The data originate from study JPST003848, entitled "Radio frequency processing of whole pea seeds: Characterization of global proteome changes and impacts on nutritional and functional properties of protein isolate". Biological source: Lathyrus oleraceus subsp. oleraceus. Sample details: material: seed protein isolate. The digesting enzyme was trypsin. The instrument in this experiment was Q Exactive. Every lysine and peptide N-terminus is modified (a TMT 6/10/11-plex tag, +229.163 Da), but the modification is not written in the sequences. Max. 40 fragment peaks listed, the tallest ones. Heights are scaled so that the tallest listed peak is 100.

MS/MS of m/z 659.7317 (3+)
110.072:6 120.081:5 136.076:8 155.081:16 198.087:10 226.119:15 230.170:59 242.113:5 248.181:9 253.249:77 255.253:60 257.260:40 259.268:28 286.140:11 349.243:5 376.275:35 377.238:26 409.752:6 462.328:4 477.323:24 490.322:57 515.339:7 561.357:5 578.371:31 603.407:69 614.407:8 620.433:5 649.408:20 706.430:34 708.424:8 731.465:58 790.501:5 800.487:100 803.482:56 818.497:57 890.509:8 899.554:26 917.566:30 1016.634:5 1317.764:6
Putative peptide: FLLQSVVASPGATTK - 0.99
Formula: C85[13C]8H155N19[15N]2O25
Calculated monoisotopic mass: 1976.1712 Da
Precursor error: +1.0 ppm
Protein: Vesicle-associated protein 1-2 (KIW84_076361, A0A9D4VZI9)
Position in protein: 139-153
Taxon: Pisum sativum
Residues the ladder does not order: none
Ion assignments: 120.081 imm. F, 155.081 internal PG, 226.119 internal PGA, 230.170 whole tag, 242.113 internal SPG, 349.243 a1, 376.275 y1, 377.238 b1, 462.328 a2, 477.323 y2, 490.322 b2, 578.371 y3, 603.407 b3, 649.408 y4, 706.430 y5, 731.465 b4, 790.501 a5, 800.487 b5-H2O, 803.482 y6, 818.497 b5, 890.509 y7, 899.554 b6-H2O, 917.566 b6, 1016.634 b7